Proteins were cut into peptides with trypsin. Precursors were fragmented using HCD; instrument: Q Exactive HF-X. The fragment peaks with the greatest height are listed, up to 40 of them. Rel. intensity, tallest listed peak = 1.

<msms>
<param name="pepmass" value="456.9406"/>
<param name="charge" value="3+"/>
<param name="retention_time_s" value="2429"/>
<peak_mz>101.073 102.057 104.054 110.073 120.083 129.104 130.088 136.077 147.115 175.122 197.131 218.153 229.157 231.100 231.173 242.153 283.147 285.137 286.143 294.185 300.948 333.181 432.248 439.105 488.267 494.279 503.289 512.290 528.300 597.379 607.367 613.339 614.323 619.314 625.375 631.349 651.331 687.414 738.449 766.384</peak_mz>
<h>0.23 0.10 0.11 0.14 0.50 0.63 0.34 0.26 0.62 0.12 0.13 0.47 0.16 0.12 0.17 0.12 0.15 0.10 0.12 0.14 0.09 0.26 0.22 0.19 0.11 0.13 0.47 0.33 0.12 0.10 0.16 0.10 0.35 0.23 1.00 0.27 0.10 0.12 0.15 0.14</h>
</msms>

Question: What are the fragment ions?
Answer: y1 at 147.115; y2 at 218.153; y3 at 333.181; y4 at 432.248; y5 at 503.289; y6 at 631.349; b5 at 512.290; b6 at 625.375; y1-H2O at 129.104; y1-NH3 at 130.088; y6-H2O at 613.339; y6-NH3 at 614.323; b5-H2O at 494.279; b6-H2O at 607.367; a6 at 597.379; int LQ at 242.153; int AVD at 286.143; Imm-Q at 101.073

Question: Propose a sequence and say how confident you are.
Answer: KPNATILQAVDAK
Conf.: confident
Other possibilities: nothing close